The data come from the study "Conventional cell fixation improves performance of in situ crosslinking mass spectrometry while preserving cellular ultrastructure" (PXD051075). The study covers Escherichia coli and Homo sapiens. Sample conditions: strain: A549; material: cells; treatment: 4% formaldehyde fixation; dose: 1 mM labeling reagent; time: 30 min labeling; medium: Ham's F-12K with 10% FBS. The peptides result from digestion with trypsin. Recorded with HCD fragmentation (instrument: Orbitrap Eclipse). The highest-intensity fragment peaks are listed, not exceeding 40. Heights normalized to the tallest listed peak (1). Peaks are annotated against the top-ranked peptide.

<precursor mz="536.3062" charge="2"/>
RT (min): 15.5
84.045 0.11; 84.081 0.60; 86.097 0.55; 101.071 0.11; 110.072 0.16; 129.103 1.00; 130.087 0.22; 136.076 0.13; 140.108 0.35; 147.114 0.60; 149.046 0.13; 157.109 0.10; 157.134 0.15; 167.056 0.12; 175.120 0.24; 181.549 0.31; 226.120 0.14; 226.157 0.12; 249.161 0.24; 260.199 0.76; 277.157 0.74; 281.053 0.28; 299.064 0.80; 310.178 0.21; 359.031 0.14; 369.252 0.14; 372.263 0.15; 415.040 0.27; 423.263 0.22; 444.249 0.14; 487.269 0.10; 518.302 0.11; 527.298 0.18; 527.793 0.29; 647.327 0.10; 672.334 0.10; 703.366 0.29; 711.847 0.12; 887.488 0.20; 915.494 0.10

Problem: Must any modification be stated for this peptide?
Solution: Yes, propionylation on K3.

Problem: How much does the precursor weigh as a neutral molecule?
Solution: Evaluating 2 × (m/z − 1.00728) gives 1070.598 Da.

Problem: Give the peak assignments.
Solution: 84.045 [imm(E-18)], 84.081 [imm(K-17)], 86.097 [imm(L/I)], 129.103 [y1-18], 130.087 [y1-17], 147.114 [y1], 157.134 [a2], 277.157 [b5-18^2+], 369.252 [b3], 372.263 [y3], 444.249 [y7^2+], 527.298 [prec-18^2+], 527.793 [prec-17^2+], 703.366 [y6], 887.488 [y7]

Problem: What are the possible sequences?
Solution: LAK[Propionyl]SDEPKK, probability 0.90

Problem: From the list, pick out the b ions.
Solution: b3.

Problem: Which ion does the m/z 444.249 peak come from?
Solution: The signal at m/z 444.249 corresponds to y7^2+, namely the last 7 residues (KSDEPKK), charge 2+.

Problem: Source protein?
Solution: Histone H1.0 (H1-0, P07305, Homo sapiens), residues 95 to 103.